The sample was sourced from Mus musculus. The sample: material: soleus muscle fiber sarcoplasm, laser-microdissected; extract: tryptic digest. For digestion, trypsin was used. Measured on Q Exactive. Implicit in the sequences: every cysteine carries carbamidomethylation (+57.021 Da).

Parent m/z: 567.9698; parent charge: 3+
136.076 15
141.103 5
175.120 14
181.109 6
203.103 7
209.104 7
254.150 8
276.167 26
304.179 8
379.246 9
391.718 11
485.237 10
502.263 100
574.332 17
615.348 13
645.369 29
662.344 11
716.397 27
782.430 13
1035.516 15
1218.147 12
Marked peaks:
- 175.12: y1 +R
- 276.17: y2 +T
- 502.26: y4 +PE
- 615.35: y5 +L
- 716.40: y6 +T
- 379.25: b3 +KHL
- 485.24: y4-17
- 203.10: int(TT)
- 136.08: imm. Y
Top hit: KHLAQGSYTTLPETR (fairly high)
Modified residues: none
Share of listed intensity explained: 61%
Source protein: Nebulin (Neb, A0A571BF58)
Location: 6417-6431
Neutral mass: 1700.888 Da